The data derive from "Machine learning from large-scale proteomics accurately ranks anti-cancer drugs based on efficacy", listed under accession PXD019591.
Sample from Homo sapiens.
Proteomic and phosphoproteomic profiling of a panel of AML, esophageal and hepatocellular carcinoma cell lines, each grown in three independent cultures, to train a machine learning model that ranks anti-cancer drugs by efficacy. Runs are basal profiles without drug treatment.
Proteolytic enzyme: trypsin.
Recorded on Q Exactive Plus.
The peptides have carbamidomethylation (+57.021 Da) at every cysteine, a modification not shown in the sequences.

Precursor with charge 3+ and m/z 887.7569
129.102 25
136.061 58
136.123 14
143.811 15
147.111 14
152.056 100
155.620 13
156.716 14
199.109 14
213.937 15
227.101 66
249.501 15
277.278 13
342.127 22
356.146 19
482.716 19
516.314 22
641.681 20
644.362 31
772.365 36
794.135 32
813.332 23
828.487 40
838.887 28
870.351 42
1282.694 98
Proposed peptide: RDS(ph)FLGGGPGPEEPEDLALQLQQK
Confidence: 0.90
Not ruled out: none
Calculated mass: 2660.2483 Da
Precursor error: +0.2 ppm
Share of listed intensity explained: 46%
Bonds covered: 7 of 23
From protein: BICD family-like cargo adapter 2 (BICDL2, A1A5D9)
Location: 34-57
Taxon: Homo sapiens
Precursor neutral mass: 2660.249 Da
Order not shown by the fragments: R1-G7, P9-E13, P14-L17, A18-L19, L21-Q23
Fragment assignments: 129.10 is y1-H2O; 147.11 is y1; 342.13 is int(PED); 356.15 is int(PEE); 516.31 is y4; 644.36 is y5; 772.37 is b8-H3PO4; 813.33 is b7; 828.49 is y7; 870.35 is b8; 1282.69 is y11